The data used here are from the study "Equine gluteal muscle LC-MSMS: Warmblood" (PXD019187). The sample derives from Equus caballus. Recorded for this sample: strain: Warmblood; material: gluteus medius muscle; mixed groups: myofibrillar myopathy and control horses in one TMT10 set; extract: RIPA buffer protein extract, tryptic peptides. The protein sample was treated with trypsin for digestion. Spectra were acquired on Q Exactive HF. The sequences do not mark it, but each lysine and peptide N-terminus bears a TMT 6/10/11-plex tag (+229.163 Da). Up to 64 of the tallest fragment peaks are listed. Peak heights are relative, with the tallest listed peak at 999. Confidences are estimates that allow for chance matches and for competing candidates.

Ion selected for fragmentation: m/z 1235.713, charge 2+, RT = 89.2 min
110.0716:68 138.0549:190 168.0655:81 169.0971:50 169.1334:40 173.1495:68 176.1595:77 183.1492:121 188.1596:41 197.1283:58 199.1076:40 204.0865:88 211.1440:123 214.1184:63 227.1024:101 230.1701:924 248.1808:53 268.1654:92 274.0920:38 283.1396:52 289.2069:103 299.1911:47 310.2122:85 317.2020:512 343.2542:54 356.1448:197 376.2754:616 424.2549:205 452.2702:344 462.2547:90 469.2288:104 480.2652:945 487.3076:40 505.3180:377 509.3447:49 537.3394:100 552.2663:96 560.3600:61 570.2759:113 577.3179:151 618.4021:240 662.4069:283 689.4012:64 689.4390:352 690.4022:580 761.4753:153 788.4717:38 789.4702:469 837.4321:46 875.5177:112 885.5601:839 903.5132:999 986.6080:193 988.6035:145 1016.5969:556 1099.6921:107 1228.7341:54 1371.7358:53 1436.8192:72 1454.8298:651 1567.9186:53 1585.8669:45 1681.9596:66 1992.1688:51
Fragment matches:
int(PV-28) 169.1334
int(PI-28) 183.1492
int(PV) 197.1283
int(TP) 199.1076
int(PI) 211.1440
int(VN) 214.1184
int(PE) 227.1024
intact tag 230.1701
int(PVA) 268.1654
a1 289.2069
int(PIV) 310.2122
b1 317.2020
int(PEE) 356.1448
y1 376.2754
int(PIVN) 424.2549
a2 452.2702
b2-18 462.2547
int(IPEE) 469.2288
b2 480.2652
y2-18 487.3076
y2 505.3180
int(PIVNI) 537.3394
int(PEELT) 570.2759
b3 577.3179
y3 618.4021
a4 662.4069
y4 689.4390
b4 690.4022
a5 761.4753
b5 789.4702
a6 875.5177
y6 885.5601
b6 903.5132
y7 986.6080
a7 988.6035
b7 1016.5969
y8 1099.6921
y9 1228.7341
b10 1371.7358
y11-18 1436.8192
y11 1454.8298
y12 1567.9186
b12 1585.8669
y13 1681.9596
Ranked matches:
- SYPIVNIPEELTPVAIEK (0.99)
Modified residues: only the fixed ones | From protein: Carboxylic ester hydrolase (LOC100051065, A0A3Q2LAR7) | Position in protein: 383-400 | Observed mass: 2469.411 Da | Stretches of unproven order: P8-E9, P13-V14